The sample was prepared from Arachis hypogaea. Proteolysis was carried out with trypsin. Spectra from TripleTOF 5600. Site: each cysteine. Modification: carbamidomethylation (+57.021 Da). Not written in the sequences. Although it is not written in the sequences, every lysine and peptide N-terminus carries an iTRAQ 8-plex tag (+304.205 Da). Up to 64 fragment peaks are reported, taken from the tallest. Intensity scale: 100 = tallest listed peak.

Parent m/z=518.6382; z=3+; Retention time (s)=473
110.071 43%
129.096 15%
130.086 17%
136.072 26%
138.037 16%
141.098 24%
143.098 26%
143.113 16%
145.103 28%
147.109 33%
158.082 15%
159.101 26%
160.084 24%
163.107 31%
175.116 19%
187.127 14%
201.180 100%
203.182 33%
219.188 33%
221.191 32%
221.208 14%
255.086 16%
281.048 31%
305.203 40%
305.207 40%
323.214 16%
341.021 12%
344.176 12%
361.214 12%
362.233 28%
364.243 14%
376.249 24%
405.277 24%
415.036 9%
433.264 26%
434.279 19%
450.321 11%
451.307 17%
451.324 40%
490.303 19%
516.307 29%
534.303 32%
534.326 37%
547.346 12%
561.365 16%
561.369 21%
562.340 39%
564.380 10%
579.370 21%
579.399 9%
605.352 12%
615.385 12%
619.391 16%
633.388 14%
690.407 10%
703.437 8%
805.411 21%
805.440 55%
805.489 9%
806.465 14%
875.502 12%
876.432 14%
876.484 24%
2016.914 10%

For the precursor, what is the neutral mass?
In daltons, 1552.893, from (m/z − 1.00728) × 3.

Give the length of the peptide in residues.
10 amino acid residues.

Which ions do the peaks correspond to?
- 451.324: y1
- 579.370: y2
- 362.233: b1
- 433.264: b2
- 534.326: b3
- 633.388: b4
- 690.407: b5
- 805.440: b6
- 876.484: b7
- 561.365: y2-H2O
- 562.340: y2-NH3
- 516.307: b3-H2O
- 615.385: b4-H2O
- 405.277: a2

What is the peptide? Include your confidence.
1. GATVGDAVQK [99%]

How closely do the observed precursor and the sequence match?
By calculation the m/z is 518.6418, which means an error of -6.9 ppm.

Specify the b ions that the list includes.
b1, b2, b3, b4, b5, b6 and b7.

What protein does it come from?
Mitochondrial phosphate carrier protein (Ahy_B06g084556, A0A444YS77), residues 327 to 336.